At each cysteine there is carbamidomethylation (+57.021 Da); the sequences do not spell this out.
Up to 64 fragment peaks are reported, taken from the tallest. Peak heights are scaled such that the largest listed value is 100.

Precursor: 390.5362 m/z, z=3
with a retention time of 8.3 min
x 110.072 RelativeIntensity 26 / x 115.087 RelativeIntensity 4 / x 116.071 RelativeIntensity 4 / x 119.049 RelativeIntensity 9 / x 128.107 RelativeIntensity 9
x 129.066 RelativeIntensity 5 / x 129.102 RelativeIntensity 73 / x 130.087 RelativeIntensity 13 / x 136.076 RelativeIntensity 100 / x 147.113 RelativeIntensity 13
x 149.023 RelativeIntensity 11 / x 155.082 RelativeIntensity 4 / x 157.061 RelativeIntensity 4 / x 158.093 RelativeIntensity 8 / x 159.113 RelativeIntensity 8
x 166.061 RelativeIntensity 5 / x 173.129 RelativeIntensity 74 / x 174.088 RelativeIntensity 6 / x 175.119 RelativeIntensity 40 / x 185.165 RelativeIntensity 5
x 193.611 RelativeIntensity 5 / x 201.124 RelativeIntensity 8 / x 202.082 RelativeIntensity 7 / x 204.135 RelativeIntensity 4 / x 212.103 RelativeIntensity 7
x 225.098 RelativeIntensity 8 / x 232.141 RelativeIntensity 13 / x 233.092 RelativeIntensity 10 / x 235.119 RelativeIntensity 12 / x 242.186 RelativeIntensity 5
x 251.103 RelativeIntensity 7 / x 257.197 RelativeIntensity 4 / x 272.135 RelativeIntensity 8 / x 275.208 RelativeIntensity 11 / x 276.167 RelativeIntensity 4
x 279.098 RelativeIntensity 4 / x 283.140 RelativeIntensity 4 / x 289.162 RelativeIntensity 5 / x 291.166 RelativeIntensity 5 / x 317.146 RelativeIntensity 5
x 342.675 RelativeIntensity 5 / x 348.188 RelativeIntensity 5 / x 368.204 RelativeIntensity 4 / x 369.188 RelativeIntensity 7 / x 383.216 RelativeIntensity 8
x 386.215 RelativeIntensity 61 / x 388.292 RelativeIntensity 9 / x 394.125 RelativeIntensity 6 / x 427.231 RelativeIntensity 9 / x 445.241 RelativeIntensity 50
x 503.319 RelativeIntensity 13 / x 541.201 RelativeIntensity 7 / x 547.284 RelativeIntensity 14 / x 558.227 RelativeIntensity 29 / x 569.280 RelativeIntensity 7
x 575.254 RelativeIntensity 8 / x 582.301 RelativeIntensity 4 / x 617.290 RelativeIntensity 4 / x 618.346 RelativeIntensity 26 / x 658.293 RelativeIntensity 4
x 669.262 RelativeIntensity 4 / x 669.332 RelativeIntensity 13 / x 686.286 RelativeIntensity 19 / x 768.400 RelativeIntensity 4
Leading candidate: TVNSVSHPGSGK (confidence 0.99)
Modified residues: none; Molecular formula: C48H80N16O18; Calculated monoisotopic mass: 1168.5836 Da; Bonds covered: 9 of 11; Organism: Mus musculus
Marked peaks:
ion	m/z
Imm-H	110.072
y1-H2O	129.102
y1-NH3	130.087
y1	147.113
a2	173.129
b2	201.124
internal GSG	202.082
y2	204.135
y6-NH3 2+	283.140
y3	291.166
y4	348.188
y5-H2O	427.231
y5	445.241
y6	582.301
y7	669.332
y8	768.400

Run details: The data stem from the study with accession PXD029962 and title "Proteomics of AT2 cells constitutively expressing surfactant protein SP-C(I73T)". Derived from Mus musculus. Proteomic comparison of isolated lung alveolar type 2 cells from postnatal day 21 mice. Mice carry the surfactant protein C I73T knock-in mutation, with or without AT2-specific Emc3 deletion, and are compared with controls. The aim is to see how Emc3 loss changes the proteome altered by the mutation. Sample details: strain: C57BL/6J; material: isolated lung alveolar type 2 cells; genotype: wild type (WT/CreERT). Protein cleavage by trypsin. Fragment spectra were generated by HCD and measured on Q Exactive HF.